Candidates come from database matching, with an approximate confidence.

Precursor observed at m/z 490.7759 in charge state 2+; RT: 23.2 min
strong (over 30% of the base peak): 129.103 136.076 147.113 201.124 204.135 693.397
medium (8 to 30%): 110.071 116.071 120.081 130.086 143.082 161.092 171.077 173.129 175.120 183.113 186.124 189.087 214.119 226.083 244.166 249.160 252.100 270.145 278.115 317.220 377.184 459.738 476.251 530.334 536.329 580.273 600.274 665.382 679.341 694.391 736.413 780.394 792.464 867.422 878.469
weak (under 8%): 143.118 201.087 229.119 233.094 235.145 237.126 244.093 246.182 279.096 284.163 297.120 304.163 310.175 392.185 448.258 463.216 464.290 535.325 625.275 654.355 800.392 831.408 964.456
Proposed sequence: STVYNVIGK
P(correct): 99%
Calculated monoisotopic mass: 979.5338 Da
Share of listed intensity explained: 46%
Backbone bonds with an ion: 6 of 8
Order taken from the database: S1-T2, N5-V6
Fragment ions: 147.113: y1 | 204.135: y2 | 317.220: y3 | 530.334: y5 | 693.397: y6 | 792.464: y7 | 189.087: b2 | 129.103: y1-H2O | 130.086: y1-NH3 | 186.124: y2-H2O | 171.077: b2-H2O | 270.145: b3-H2O | 161.092: a2 | 377.184: internal-VYN | 476.251: internal-VYNV | 136.076: Y immonium
Likely co-fragmented peptide: LYDIYTVHSNDK/3 at m/z 489.91, with 392.185: b3 | 463.216: y4 | 600.274: y5 | 800.392: y7

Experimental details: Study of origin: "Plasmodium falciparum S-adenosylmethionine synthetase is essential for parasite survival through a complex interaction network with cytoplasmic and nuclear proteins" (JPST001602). Sample conditions: organism: Plasmodium falciparum; strain: NF54; extract: streptavidin pull-down of biotinylated proteins; method: nanoLC-MS/MS Orbitrap Exploris 480 DDA positive mode. Digestion: trypsin. The method of fragmentation was HCD.